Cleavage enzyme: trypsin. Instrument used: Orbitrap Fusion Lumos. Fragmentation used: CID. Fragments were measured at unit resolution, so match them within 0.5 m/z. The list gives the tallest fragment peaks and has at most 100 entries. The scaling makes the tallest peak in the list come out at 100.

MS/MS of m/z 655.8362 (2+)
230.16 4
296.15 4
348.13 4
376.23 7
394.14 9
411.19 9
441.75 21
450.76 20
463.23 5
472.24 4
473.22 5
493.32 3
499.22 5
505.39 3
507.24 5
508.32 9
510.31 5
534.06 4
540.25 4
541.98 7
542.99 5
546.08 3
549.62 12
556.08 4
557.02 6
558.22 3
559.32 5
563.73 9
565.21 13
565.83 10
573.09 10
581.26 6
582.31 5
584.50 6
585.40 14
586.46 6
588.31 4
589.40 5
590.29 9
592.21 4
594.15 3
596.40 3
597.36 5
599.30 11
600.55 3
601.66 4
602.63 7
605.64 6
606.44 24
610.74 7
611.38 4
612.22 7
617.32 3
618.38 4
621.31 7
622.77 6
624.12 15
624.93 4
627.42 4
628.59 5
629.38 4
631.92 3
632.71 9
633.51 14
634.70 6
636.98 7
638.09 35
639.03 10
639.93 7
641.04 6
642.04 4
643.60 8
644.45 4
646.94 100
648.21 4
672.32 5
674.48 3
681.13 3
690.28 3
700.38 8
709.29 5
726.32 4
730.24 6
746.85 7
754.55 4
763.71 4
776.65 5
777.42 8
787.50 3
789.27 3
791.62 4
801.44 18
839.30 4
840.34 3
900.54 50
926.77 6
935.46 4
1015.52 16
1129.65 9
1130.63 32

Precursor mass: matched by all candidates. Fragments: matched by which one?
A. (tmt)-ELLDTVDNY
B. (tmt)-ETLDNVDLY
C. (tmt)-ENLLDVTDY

The answer is A, (tmt)-ELLDTVDNY.

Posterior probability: 99%
Peak identities: y2 296.15 | y3 411.19 | y4 510.31 | y6 726.32 | y7 839.30 | b2 472.24 | b3 585.40 | b4 700.38 | b5 801.44 | b6 900.54 | b7 1015.52 | b8 1129.65 | y3-NH3 394.14 | y6-NH3 709.29 | y8-NH3 935.46 | p-H2O 2+ 646.94 | b3 isotope 586.46